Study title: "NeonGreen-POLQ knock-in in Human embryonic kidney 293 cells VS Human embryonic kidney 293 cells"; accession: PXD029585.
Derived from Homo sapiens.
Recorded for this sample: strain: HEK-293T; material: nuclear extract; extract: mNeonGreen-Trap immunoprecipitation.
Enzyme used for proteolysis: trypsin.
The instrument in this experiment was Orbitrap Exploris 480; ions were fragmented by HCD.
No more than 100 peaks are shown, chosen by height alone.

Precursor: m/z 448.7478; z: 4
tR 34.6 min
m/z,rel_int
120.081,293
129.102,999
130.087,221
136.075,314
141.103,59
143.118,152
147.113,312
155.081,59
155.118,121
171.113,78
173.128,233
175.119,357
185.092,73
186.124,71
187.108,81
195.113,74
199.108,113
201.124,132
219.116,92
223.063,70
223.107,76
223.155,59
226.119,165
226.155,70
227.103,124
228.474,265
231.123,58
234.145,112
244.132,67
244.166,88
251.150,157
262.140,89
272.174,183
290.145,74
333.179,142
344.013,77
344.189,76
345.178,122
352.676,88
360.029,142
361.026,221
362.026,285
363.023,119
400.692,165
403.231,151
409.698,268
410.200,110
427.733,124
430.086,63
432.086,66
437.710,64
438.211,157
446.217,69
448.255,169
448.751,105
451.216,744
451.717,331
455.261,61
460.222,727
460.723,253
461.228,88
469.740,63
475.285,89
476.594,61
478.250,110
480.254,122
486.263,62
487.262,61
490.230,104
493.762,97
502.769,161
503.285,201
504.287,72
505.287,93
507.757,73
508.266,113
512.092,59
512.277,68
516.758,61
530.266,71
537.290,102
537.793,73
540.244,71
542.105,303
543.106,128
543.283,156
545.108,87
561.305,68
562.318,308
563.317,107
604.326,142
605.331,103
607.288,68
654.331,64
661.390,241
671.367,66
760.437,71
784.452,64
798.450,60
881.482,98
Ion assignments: 147.113 y1 +K, 234.145 y2 +S, 475.285 y4 +LQ, 562.318 y5 +S, 661.390 y6 +V, 251.150 b2 +HL, 480.254 b4 +QT, 352.676 b6(2+) +HS, 409.698 b7(2+) +N, 460.222 b8(2+) +T, 516.758 b9(2+) +I, 129.102 y1-18, 130.087 y1-17, 344.189 y3-18, 345.178 y3-17, 400.692 b7-18(2+), 451.216 b8-18(2+), 507.757 b9-18(2+), 223.155 a2, 410.200 b7(2+) isotope, 451.717 b8-18(2+) isotope, 460.723 b8(2+) isotope, 461.228 b8(2+) 2nd isotope, 563.317 y5 isotope
Possible sequences:
* HLQTHSNTIVVSLQSK (0.99)
Modifications: none
Chemical formula: C77H130N24O25
Precursor mass error: -1.0 ppm
Cleavages seen: 11 of 15
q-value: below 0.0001
Source protein: Syntaxin-5 (STX5, Q13190)
Protein positions: 167-182
Taxon: Homo sapiens
Order not shown by the fragments: H1-L2, Q3-T4, H5-S6, L13-Q14